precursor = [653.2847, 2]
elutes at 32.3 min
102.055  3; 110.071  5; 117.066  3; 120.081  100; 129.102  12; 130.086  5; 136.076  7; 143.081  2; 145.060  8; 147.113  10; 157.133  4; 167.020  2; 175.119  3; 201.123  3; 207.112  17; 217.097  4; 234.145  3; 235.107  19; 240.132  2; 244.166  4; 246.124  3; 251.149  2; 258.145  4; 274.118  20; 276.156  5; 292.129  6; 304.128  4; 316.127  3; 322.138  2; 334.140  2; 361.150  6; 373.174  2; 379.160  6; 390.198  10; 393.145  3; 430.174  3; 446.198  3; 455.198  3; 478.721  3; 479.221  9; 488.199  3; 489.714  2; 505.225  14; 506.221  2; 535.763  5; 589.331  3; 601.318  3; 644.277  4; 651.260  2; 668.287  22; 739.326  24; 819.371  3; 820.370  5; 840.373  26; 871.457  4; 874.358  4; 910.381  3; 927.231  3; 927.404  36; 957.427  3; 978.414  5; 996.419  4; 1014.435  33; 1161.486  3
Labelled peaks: 102.055 is Imm-E; 117.066 is a2; 120.081 is Imm-F; 129.102 is y1-H2O; 130.086 is y1-NH3; 136.076 is Imm-Y; 145.060 is b2; 147.113 is y1; 207.112 is internal SF-CO; 217.097 is internal SF-H2O; 235.107 is internal SF; 258.145 is y2-H2O; 274.118 is b3-H2O; 276.156 is y2; 292.129 is b3; 304.128 is internal SFS-H2O; 322.138 is internal SFS; 361.150 is b4-H2O; 373.174 is y3-NH3; 379.160 is b4; 390.198 is y3; 455.198 is y8-H2O(2+); 488.199 is y4-NH3; 505.225 is y4; 644.277 is precursor-H2O(2+); 651.260 is y5-NH3; 668.287 is y5; 739.326 is y6; 840.373 is y7; 910.381 is y8-NH3; 927.404 is y8; 996.419 is y9-H2O; 1014.435 is y9
Suggested sequence: GSFSSTAYDNEK (firm)
Mods: none; Chemical formula: C55H80N14O23; Calculated monoisotopic mass: 1304.5521 Da; Precursor error: +2.1 ppm; Backbone bonds with an ion: 10 of 11; From protein: NusB/RsmB/TIM44 domain-containing protein (Mp_3g06870, A0AAF6AY55); Precursor neutral mass: 1304.555 Da

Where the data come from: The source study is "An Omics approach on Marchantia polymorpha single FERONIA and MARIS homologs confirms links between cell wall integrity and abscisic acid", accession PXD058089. The sample material stems from Marchantia polymorpha. Sample conditions: run type: fraction series; material: thallus with rhizoids; pooled conditions: Tak-1, Tak-2, Mpfer-1, Mpmri-1; extract: strong cation exchange fractionation; fraction: SCX fraction 5. The peptides result from digestion with trypsin. The peptide ions were fragmented by HCD; the mass spectrometer was Q Exactive Plus.